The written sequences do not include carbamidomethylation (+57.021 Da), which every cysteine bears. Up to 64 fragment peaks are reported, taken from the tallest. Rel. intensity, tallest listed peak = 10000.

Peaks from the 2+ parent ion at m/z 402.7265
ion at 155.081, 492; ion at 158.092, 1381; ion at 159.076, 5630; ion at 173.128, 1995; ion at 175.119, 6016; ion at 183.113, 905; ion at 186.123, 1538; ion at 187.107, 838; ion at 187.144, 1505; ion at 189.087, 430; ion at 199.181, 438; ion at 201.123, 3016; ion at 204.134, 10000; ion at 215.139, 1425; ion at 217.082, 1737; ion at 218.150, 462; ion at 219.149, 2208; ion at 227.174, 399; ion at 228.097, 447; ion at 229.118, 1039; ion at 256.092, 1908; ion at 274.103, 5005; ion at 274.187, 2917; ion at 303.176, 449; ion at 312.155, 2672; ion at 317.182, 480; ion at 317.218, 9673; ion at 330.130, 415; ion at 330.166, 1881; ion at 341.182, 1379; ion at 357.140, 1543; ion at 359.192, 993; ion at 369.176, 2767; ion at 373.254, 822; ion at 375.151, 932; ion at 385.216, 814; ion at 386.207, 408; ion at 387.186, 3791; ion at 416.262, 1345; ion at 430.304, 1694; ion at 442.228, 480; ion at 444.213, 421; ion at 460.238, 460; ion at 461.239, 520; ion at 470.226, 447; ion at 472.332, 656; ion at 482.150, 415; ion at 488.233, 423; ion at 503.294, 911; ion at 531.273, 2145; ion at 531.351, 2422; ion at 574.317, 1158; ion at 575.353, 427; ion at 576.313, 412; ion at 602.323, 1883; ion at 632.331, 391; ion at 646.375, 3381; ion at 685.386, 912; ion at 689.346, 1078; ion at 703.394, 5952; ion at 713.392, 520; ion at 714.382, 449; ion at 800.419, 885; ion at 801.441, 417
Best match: TGDTIIGK 0.99
Elemental formula: C34H61N9O13 | Calculated mass: 803.4389 Da | Precursor error: -0.5 ppm | Matched intensity: 60% | Species: Pseudomonas aeruginosa | Measured neutral mass: 803.438 Da
Explained peaks: 204.134 = y2, 317.218 = y3, 703.394 = y7, 159.076 = b2, 274.103 = b3, 387.186 = int. GDTI, 646.375 = y6, 312.155 = int. DTI-H2O, 531.351 = y5, 256.092 = b3-H2O, 330.166 = int. DTI, 217.082 = int. DT, 430.304 = y4, 357.140 = b4-H2O, 186.123 = y2-H2O, 187.144 = int. TI-CO, 215.139 = int. TI, 375.151 = b4, 685.386 = y7-H2O, 187.107 = y2-NH3, 460.238 = a5, 470.226 = b5-H2O, 199.181 = int. II-CO, 189.087 = int. DT-CO, 488.233 = b5, 227.174 = int. II

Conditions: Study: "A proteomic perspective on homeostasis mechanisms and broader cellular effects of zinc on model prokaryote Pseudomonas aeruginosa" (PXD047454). Source species: Pseudomonas aeruginosa PAO1. Recorded for this sample: material: cells; medium: M9 minimal medium; time: 16 h (mid-log phase). Proteins were cut into peptides with trypsin. MS/MS acquired on Q Exactive.